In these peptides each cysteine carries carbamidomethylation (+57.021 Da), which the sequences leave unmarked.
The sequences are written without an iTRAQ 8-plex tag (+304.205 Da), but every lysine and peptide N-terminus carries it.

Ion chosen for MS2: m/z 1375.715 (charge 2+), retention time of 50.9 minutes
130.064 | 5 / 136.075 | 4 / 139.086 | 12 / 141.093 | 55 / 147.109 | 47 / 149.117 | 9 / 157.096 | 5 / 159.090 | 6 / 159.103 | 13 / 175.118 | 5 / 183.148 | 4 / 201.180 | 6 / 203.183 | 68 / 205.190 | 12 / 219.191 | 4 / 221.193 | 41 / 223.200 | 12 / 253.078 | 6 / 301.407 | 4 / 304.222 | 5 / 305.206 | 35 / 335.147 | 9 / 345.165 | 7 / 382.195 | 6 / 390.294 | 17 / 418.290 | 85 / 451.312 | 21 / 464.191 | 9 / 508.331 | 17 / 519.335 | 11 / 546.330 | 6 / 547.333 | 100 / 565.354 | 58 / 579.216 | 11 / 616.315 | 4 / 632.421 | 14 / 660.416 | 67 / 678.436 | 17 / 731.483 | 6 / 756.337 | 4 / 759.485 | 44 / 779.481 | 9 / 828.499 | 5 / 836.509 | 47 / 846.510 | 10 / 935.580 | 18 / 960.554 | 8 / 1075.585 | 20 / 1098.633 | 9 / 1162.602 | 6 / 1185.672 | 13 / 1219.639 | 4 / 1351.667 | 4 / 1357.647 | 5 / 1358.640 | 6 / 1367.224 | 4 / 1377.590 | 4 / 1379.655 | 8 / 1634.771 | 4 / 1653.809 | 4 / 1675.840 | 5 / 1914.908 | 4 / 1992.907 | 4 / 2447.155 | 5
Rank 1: IEIVSNDSGCWSYVGTIGGK - 99%
Chemical formula: C107[13C]14H192N30[15N]2O38S
Calculated monoisotopic mass: 2749.4206 Da
Cleavages seen: 19 of 19
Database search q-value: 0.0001
Measured neutral mass: 2749.415 Da
Cleavage: one end was not made by the enzyme
Assigned peaks: immonium Y at 136.075, internal VG at 157.096, immonium W at 159.090, a1+ at 390.294, b1+ at 418.290, y1+ at 451.312, y2+ at 508.331, a2+ at 519.335, b2+ at 547.333, y3+ at 565.354, a3+ at 632.421, b3+ at 660.416, y4+ at 678.436, a4+ at 731.483, b4+ at 759.485, y5+ at 779.481, b5-H2O+ at 828.499, y6+ at 836.509, b5+ at 846.510, y7+ at 935.580, b6+ at 960.554, b7+ at 1075.585, y8+ at 1098.633, b8+ at 1162.602, y9+ at 1185.672, b9+ at 1219.639, a10+ at 1351.667, b10+ at 1379.655, b12-H2O+ at 1634.771, y13+ at 1675.840, b14+ at 1914.908

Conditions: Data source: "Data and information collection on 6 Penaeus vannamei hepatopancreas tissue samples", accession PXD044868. Biological source: Penaeus vannamei. Experimental condition: material: hepatopancreas; treatment: white spot syndrome virus infection; time: 12 h post infection. Protein cleavage by trypsin. MS instrument: Q Exactive HF.